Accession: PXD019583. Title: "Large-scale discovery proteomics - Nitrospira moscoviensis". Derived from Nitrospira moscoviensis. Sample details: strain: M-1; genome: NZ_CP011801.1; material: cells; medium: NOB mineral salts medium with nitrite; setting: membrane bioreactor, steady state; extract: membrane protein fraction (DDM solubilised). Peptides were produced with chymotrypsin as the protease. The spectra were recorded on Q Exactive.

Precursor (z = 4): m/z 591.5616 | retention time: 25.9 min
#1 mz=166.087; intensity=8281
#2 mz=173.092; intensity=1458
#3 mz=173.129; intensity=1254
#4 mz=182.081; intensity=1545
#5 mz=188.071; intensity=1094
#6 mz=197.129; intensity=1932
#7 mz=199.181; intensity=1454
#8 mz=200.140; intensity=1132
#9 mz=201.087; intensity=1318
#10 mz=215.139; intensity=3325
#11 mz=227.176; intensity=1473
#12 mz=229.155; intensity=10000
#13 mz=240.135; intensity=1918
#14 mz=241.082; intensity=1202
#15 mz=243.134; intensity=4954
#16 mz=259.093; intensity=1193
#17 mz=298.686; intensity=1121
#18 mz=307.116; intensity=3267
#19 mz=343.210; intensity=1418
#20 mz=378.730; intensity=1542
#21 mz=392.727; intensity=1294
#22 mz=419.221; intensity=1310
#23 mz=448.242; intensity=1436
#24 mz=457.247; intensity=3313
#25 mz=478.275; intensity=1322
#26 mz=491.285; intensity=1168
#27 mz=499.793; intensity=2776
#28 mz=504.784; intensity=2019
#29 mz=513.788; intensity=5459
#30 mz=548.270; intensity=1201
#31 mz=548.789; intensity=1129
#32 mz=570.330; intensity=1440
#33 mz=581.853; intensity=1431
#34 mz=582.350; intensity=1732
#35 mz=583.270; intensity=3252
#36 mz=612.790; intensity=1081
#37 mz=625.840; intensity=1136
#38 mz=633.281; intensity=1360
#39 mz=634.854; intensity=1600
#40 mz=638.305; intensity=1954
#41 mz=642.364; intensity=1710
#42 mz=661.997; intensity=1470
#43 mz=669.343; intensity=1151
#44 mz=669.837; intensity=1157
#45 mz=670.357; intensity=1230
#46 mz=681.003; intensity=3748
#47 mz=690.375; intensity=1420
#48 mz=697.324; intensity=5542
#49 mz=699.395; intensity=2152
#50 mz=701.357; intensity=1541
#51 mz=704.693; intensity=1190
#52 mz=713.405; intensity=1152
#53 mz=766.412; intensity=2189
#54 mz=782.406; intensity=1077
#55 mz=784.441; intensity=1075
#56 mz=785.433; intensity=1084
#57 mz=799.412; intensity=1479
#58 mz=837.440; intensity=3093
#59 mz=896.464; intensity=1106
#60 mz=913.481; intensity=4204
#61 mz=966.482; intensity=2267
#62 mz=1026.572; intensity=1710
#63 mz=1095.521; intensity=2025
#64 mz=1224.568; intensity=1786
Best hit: AGTKRQAAEILEEEAKRANMF
Confidence: 99%
Bonds covered: 13 of 20
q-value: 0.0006
Taxon: Nitrospira moscoviensis
Residues whose order the peaks leave open: A1-K4, R5-Q6, R17-M20
Assigned peaks: 166.087 (y1), 173.092 (internal-AE-CO), 199.181 (internal-IL-CO), 200.140 (internal-AK), 201.087 (internal-AE), 215.139 (internal-EI-CO), 227.176 (internal-IL), 241.082 (internal-EE-H2O), 243.134 (internal-EI), 259.093 (internal-EE), 392.727 (b8++), 419.221 (y7++), 448.242 (b9-H2O++), 457.247 (b9++), 504.784 (b10-H2O++), 513.788 (b10++), 548.270 (y9++), 570.330 (b11++), 612.790 (y10++), 625.840 (b12-H2O++), 634.854 (b12++), 638.305 (y5), 642.364 (b6), 669.343 (y17+++), 690.375 (b13-H2O++), 713.405 (b7), 766.412 (y6), 784.441 (b8), 799.412 (b15++), 837.440 (y7), 896.464 (b9-NH3), 913.481 (b9), 966.482 (y8), 1026.572 (b10), 1095.521 (y9), 1224.568 (y10)